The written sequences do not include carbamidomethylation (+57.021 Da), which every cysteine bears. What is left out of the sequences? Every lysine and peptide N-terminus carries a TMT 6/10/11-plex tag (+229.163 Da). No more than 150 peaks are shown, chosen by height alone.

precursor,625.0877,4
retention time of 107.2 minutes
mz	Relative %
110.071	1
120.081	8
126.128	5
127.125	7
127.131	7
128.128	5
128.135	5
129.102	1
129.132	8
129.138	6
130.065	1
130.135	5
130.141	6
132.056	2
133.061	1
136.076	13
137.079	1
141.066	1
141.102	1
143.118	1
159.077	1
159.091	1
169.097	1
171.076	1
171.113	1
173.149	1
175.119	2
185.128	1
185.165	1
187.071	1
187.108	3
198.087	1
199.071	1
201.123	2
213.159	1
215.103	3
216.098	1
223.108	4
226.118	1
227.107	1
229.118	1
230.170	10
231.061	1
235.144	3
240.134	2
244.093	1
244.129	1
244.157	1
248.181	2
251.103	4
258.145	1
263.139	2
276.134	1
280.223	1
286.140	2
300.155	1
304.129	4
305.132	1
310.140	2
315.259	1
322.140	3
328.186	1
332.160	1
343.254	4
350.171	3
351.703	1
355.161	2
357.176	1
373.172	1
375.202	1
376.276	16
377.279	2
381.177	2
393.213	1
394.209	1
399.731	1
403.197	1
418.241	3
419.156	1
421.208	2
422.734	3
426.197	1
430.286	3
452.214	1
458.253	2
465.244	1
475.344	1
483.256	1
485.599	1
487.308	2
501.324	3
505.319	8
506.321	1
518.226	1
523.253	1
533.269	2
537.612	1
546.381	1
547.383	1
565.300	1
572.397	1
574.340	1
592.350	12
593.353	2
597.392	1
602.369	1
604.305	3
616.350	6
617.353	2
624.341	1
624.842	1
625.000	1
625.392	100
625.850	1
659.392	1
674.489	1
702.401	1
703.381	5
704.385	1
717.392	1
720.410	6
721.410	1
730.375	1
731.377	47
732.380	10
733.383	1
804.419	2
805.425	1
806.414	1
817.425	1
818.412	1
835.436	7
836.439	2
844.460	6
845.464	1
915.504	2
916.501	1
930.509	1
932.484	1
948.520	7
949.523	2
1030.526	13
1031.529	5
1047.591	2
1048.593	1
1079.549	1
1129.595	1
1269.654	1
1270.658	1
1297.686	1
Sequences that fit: {"LSADDIADVASYVLDQSEK": "90%"}
Molecular formula: C103[13C]8H179N23[15N]2O39; Theoretical neutral mass: 2496.3001 Da; Intensity explained: 65%; Backbone bonds with an ion: 17 of 18; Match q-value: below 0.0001; Stretches of unproven order: S11-Y12
Assignments: 376.28 = y1, 505.32 = y2, 592.35 = y3, 720.41 = y4, 835.44 = y5, 948.52 = y6, 1047.59 = y7, 1297.69 = y9, 343.25 = b1, 430.29 = b2, 501.32 = b3, 616.35 = b4, 731.38 = b5, 844.46 = b6, 915.50 = b7, 1030.53 = b8, 1129.60 = b9, 487.31 = y2-H2O, 244.16 = y2-H2O²⁺, 574.34 = y3-H2O, 702.40 = y4-H2O, 703.38 = y4-NH3, 351.70 = y4-H2O²⁺, 817.43 = y5-H2O, 818.41 = y5-NH3, 930.51 = y6-H2O, 932.48 = y15-H2O²⁺, 1269.65 = b11-H2O, 315.26 = a1, 141.07 = int SA-H2O, 143.12 = int VA-CO, 159.08 = int SA, 171.11 = int VA, 185.13 = int IA, 185.17 = int VL-CO, 187.07 = int AD, 187.11 = int DV-CO, 198.09 = int QS-H2O, 201.12 = int DI-CO, 213.16 = int VL, 215.10 = int DV, 216.10 = int QS, 223.11 = int SY-CO, 229.12 = int DI, 231.06 = int DD, 235.14 = int YV-CO, 240.13 = int VAS-H2O, 244.09 = int DQ, 251.10 = int SY, 258.15 = int VAS, 263.14 = int YV, 286.14 = int ADV, 300.16 = int DIA, 304.13 = int ASY-H2O, 322.14 = int ASY, 328.19 = int VLD, 332.16 = int SYV-H2O, 350.17 = int SYV, 357.18 = int LDQ, 373.17 = int DVAS, 421.21 = int VASY, 136.08 = immonium Y, 230.17 = tag ion, 126.13 = reporter ion, 127.13 = reporter ion, 127.13 = reporter ion, 128.13 = reporter ion, 128.14 = reporter ion, 129.13 = reporter ion, 129.14 = reporter ion, 130.14 = reporter ion, 130.14 = reporter ion, 137.08 = immonium Y+i, 305.13 = int ASY-H2O+i, 377.28 = y1+i, 506.32 = y2+i, 593.35 = y3+i, 617.35 = b4+i, 704.39 = y4-NH3+i, 721.41 = y4+i, 732.38 = b5+i, 733.38 = b5+2i, 836.44 = y5+i, 845.46 = b6+i, 916.50 = b7+i, 949.52 = y6+i, 1031.53 = b8+i, 1048.59 = y7+i, 1270.66 = b11-H2O+i

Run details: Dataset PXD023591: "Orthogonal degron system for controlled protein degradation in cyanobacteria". This sample is of Synechococcus elongatus PCC 7942 = FACHB-805 origin. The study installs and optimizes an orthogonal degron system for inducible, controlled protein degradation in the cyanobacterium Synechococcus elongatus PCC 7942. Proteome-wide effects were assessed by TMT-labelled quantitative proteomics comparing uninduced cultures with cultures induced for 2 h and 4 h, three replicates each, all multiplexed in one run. The sample: strain: PCC 7942; method: TMT labelling, nanoLC-MS/MS Q Exactive HF-X, HCD DDA; mixed conditions: uninduced, 2 h induced, 4 h induced degron system (3 replicates each). Proteins were proteolysed with trypsin.